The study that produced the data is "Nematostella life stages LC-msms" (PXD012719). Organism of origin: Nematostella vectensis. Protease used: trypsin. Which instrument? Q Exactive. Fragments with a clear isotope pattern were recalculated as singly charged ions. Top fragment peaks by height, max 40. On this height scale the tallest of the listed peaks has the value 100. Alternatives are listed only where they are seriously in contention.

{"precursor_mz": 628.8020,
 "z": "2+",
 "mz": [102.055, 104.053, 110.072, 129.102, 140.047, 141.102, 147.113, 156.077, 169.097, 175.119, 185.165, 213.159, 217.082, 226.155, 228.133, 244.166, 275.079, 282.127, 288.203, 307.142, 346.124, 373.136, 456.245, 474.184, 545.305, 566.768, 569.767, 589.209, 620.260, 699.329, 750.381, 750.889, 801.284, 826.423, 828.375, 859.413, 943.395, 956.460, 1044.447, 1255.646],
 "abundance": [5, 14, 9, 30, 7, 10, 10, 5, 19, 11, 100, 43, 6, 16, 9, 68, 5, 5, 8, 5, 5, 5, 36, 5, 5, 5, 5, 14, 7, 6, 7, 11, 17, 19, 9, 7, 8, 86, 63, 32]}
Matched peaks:
| m/z | ion |
|---|---|
| 102.055 | immonium E |
| 129.102 | y1-H2O+ |
| 147.113 | y1+ |
| 185.165 | a2+ |
| 213.159 | b2+ |
| 217.082 | int TD |
| 226.155 | y2-H2O+ |
| 244.166 | y2+ |
| 346.124 | int TDE |
| 373.136 | int DEQ |
| 456.245 | y4+ |
| 474.184 | int TDEQ |
| 699.329 | y6+ |
| 828.375 | y7+ |
| 943.395 | y8+ |
| 1044.447 | y9+ |
Call: IVTDEQDPDPK, confident, 99%
Mods: none
Molecular formula: C53H85N13O22
Precursor error: -3.0 ppm
Matched intensity: 56%
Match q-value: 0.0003
Species: Nematostella vectensis
Observed mass: 1255.589 Da